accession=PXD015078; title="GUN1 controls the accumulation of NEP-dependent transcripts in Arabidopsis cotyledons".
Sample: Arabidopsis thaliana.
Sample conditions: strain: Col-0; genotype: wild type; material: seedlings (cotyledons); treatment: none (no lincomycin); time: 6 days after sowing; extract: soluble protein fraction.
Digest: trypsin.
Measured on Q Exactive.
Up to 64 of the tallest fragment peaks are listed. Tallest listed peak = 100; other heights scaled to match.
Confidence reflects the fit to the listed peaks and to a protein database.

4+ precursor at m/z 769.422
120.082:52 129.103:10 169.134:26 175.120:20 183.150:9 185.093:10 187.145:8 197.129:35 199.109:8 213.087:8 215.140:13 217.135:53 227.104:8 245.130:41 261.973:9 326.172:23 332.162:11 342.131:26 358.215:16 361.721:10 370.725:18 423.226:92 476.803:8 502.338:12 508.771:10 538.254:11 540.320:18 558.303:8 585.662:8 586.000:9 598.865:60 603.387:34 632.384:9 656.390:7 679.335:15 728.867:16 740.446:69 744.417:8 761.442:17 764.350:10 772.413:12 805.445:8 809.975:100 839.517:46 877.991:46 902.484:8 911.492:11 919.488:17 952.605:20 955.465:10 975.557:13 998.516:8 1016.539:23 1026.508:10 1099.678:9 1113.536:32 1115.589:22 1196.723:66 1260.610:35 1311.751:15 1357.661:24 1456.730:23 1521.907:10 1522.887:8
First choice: VPFSAFRPVNPEDPPLDPFLVHTLTIR 0.95
Chemical formula: C145H220N36O38
Monoisotopic mass: 3073.6389 Da
Explained intensity: 73%
Cleavages seen: 15 of 26
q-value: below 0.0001
Observed mass: 3073.659 Da
Residues the ladder does not order: V1-P2, F3-R7, V9-N10, P11-D13, P15-L16, L24-I26
Annotation:
120.082 52 immonium F
129.103 10 unknown
169.134 26 a2
175.120 20 y1
183.150 9 unknown
185.093 10 int. DP-CO
187.145 8 int. TL-CO
197.129 35 b2
199.109 8 int. PE-CO
213.087 8 int. DP
215.140 13 int. TL
217.135 53 int. PF-CO
227.104 8 int. PE
245.130 41 int. PF
261.973 9 unknown
326.172 23 int. PLD
332.162 11 int. PFS
342.131 26 int. PED
358.215 16 int. PFL
361.721 10 y6-H2O(2+)
370.725 18 y6(2+)
423.226 92 int. DPPL
476.803 8 y8(2+)
502.338 12 y4
508.771 10 unknown
538.254 11 unknown
540.320 18 y14(3+)
558.303 8 b10(2+)
585.662 8 unknown
586.000 9 unknown
598.865 60 y10(2+)
603.387 34 y5
632.384 9 unknown
656.390 7 unknown
679.335 15 unknown
728.867 16 b13(2+)
740.446 69 y6
744.417 8 unknown
761.442 17 y13(2+)
764.350 10 unknown
772.413 12 unknown
805.445 8 b7
809.975 100 y14(2+)
839.517 46 y7
877.991 46 unknown
902.484 8 b8
911.492 11 unknown
919.488 17 unknown
952.605 20 y8
955.465 10 unknown
975.557 13 unknown
998.516 8 unknown
1016.539 23 unknown
1026.508 10 unknown
1099.678 9 y9
1113.536 32 unknown
1115.589 22 unknown
1196.723 66 y10
1260.610 35 unknown
1311.751 15 y11
1357.661 24 unknown
1456.730 23 b13
1521.907 10 y13
1522.887 8 unknown